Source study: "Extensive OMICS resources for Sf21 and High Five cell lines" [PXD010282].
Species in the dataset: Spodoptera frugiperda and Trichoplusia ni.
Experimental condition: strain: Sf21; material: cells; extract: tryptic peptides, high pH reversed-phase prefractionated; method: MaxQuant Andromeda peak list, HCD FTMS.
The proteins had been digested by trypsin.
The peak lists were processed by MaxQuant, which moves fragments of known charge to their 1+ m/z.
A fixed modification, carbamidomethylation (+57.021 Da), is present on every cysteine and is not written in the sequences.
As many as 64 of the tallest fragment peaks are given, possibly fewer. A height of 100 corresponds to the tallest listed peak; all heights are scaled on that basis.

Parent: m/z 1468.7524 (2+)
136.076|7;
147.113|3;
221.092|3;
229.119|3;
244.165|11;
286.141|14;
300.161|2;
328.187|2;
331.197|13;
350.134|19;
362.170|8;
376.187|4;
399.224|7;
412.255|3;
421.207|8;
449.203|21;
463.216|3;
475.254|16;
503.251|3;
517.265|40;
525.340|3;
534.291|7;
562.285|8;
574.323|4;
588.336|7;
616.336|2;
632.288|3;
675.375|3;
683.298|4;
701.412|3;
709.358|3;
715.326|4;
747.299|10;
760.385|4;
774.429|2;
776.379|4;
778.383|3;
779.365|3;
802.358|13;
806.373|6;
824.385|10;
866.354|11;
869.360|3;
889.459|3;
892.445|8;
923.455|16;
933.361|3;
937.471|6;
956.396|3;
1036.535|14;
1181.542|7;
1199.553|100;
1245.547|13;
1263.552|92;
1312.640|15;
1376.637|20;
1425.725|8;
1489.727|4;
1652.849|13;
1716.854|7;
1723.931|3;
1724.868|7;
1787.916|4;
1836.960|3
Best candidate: YGEVIFDVLIAGGLLLPGGSVSM(+15.99)DGESPK
Assignment confidence: 99%
Lower-ranked matches: none in contention
Mods: oxidation on M23 | Chemical formula: C132H210N30O43S | Monoisotopic mass: 2935.4889 Da | Precursor mass error: +0.5 ppm | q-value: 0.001 | Observed mass: 2935.490 Da
Peak labels: 136.076 Y immonium | 147.113 y1 | 221.092 b2 | 229.119 internal EV | 244.165 y2 | 286.141 internal GEV | 328.187 internal DVL | 331.197 y3 | 350.134 b3 | 362.170 internal FDV | 376.187 internal IFD | 399.224 internal GEVI | 421.207 a4 | 449.203 b4 | 475.254 internal VIFD | 517.265 y5 | 534.291 a5 | 562.285 b5 | 632.288 y6 | 709.358 b6 | 715.326 y7-CH4SO | 802.358 y8-CH4SO | 806.373 b7-H2O | 824.385 b7 | 866.354 y8 | 923.455 b8 | 1036.535 b9 | 1199.553 y13-CH4SO | 1245.547 y13-H2O | 1263.552 y13 | 1312.640 y14-CH4SO | 1376.637 y14 | 1425.725 y15-CH4SO | 1489.727 y15 | 1652.849 y18-CH4SO | 1716.854 y18 | 1836.960 y20-CH4SO